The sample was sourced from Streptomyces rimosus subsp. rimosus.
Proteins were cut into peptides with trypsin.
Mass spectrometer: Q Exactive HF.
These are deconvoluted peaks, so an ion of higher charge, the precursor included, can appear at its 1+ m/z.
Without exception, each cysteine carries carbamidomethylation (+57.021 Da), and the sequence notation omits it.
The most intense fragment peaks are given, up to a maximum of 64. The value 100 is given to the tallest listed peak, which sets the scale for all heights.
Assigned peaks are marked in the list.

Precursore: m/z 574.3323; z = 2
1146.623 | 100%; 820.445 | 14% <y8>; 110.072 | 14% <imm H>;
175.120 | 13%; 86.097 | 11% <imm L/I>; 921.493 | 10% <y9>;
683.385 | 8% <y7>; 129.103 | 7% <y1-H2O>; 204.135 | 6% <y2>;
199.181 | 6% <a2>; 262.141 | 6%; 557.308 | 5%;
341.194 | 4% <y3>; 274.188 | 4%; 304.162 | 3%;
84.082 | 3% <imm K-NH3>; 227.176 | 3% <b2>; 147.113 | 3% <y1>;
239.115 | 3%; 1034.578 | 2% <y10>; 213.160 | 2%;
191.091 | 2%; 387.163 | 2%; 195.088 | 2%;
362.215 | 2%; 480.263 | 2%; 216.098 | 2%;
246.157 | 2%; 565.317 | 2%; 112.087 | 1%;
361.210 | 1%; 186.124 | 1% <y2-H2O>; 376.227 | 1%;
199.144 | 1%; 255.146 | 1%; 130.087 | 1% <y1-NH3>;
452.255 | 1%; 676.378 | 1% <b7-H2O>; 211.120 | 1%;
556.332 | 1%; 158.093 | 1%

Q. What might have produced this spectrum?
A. ILTHGATIHGK 99%

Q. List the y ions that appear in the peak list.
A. y1, y2, y3, y7, y8, y9 and y10.